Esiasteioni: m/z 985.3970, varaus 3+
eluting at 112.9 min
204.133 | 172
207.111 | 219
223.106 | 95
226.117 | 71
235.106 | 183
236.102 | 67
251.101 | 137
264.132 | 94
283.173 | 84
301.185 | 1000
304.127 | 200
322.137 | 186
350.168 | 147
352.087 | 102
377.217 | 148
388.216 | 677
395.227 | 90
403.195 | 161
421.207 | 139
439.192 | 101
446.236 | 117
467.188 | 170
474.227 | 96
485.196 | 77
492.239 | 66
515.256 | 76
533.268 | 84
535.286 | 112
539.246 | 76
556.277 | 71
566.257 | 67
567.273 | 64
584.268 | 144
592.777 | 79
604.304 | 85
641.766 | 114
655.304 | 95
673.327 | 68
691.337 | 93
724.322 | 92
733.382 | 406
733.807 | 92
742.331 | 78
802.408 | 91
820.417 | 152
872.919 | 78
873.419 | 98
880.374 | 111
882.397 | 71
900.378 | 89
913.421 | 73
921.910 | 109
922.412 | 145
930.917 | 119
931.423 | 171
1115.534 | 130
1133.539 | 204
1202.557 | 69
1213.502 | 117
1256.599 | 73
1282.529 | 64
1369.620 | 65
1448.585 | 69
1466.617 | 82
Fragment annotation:
m/z 204.13: y2 +GK
m/z 301.19: y3 +P
m/z 388.22: y4 +S
m/z 535.29: y5 +F
m/z 733.38: y7 +PT
m/z 820.42: y8 +S
m/z 1133.54: y11 +PSE
m/z 567.27: y11^2+
m/z 235.11: b2 +AY
m/z 322.14: b3 +S
m/z 485.20: b4 +Y
m/z 584.27: b5 +V
m/z 655.30: b6 +A
m/z 742.33: b7 +S
m/z 283.17: y3-H2O
m/z 802.41: y8-H2O
m/z 1115.53: y11-H2O
m/z 1202.56: y12-H3PO4
m/z 1282.53: y12-H2O
m/z 641.77: y12-H2O^2+
m/z 1466.62: y14-H3PO4
m/z 733.81: y14-H3PO4^2+
m/z 882.40: y17-H3PO4^2+
m/z 930.92: y18-H3PO4^2+
m/z 304.13: b3-H2O
m/z 467.19: b4-H2O
m/z 566.26: b5-H2O
m/z 724.32: b7-H2O
m/z 207.11: a2
m/z 223.11: int YS-CO
m/z 251.10: int YS
m/z 350.17: int SYV
m/z 352.09: int SS(ph)P
m/z 395.23: int PPLS
m/z 421.21: int SYVA
m/z 931.42: y18-H3PO4^2+ 13C
Possible sequences:
1. AYSYVASSS(ph)PPLSPS(ph)S(ph)PSESPTFSPGK (about even)
2. AYSYVASS(ph)SPPLSPSS(ph)PSES(ph)PTFSPGK (less likely)
3. AYSYVASS(ph)SPPLSPS(ph)S(ph)PSESPTFSPGK (less likely)
4. AYSYVASS(ph)SPPLS(ph)PSS(ph)PSESPTFSPGK (less likely)
Localization is not certain.
Observed mass: 2953.169 Da

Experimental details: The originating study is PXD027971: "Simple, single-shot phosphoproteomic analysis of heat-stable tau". Organisms in this study: Macaca mulatta and Rattus norvegicus. The peptides result from digestion with trypsin. Measured on Q Exactive.